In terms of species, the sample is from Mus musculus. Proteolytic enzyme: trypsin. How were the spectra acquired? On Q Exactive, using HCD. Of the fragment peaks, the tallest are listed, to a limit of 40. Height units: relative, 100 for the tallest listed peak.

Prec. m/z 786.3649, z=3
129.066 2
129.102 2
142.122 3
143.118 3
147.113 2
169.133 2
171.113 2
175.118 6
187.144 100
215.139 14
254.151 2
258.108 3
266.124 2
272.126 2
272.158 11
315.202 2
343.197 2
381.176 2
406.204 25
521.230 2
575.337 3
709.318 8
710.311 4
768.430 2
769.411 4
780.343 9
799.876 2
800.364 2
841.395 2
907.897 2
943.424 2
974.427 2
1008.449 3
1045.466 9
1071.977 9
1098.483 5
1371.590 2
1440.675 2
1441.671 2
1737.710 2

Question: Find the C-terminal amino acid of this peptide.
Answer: R, arginine.

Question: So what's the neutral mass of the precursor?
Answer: 2356.073 Da, from (m/z − 1.00728) × 3.

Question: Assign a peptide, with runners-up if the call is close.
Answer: TIGAEASEARPNDAGHASTDSGSR
Confidence: 0.99

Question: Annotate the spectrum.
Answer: 187.144: a(2), 406.204: y(4), 215.139: b(2), 272.158: b(3), 1071.977: y(22)^2, 780.343: y(8), 1045.466: y(11), 709.318: y(7), 175.118: y(1), 143.118: internal-IG-CO, 258.108: internal-GAE, 129.066: internal-GA, 907.897: y(18)^2, 943.424: y(19)^2, 315.202: a(4), 343.197: b(4), 272.126: internal-AEA, 1441.671: b(15) M+1, 1440.675: b(15), 266.124: internal-AGH, 171.113: internal-IG, 254.151: b(3)-H2O, 1371.590: y(14), 521.230: y(5), 799.876: y(16)^2, 974.427: y(10)

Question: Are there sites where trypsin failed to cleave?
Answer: Zero.

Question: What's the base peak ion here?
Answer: The peak at m/z 187.144 is assigned to a(2), which represents the first 2 residues (TI), charge 1+, minus CO.